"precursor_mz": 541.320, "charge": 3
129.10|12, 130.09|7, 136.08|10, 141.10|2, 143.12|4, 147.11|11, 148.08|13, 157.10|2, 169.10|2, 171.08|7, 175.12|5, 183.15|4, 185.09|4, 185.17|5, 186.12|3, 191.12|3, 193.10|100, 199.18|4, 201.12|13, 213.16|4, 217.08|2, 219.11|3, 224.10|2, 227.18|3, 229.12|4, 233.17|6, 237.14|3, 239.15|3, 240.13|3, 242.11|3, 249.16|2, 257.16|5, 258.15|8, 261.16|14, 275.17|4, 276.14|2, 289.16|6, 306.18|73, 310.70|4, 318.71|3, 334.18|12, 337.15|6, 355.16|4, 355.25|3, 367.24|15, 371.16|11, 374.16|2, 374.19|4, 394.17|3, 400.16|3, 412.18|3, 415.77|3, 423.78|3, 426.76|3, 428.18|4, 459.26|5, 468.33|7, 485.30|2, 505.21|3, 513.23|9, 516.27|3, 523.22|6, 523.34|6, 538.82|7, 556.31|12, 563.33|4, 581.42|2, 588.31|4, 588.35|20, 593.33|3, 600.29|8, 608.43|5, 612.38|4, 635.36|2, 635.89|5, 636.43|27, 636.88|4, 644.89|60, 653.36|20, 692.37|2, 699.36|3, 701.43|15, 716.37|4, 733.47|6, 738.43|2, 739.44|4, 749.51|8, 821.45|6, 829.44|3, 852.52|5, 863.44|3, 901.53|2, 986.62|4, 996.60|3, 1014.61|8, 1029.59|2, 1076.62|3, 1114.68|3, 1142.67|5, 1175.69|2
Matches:
#1 (cam)-YLIVVRPAPPPSQK (80%)
Assigned peaks:
y1 +K: 147.11
y2 +Q: 275.17
y4 +PS: 459.26
y5 +P: 556.31
y6 +P: 653.36
y8 +PA: 821.45
y10 +VR: 1076.62
y10 2+: 538.82
y11 +V: 1175.69
y11 2+: 588.35
y12 2+ +I: 644.89
y13 2+ +L: 701.43
b2 +(cam)-YL: 334.18
b8 2+: 485.30
b13 2+: 738.43
y1-H2O: 129.10
y1-NH3: 130.09
y2-H2O: 257.16
y2-NH3: 258.15
y6-H2O: 635.36
y12-H2O 2+: 635.89
a1: 193.10
a2: 306.18
internal-PA-CO: 141.10
internal-PS-CO: 157.10
internal-PA: 169.10
internal-PS: 185.09
internal-IV-CO: 185.17
internal-LI-CO: 199.18
internal-IV: 213.16
internal-LI: 227.18
internal-VVR: 355.25
internal-IVVR: 468.33
immonium Y: 136.08

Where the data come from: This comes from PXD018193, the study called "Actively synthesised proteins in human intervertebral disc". Organism: Homo sapiens. Sample conditions: material: nucleus pulposus; clinical group: adolescent idiopathic scoliosis (young, non-degenerated); treatment: ex vivo explant culture with heavy arginine and lysine in hypoxia (1% oxygen); time: 7 days; medium: arginine- and lysine-free alpha-MEM with 10% dialysed FBS, Arg6 and Lys4. The proteins were cleaved with trypsin. Instrument: Orbitrap Fusion Lumos, HCD.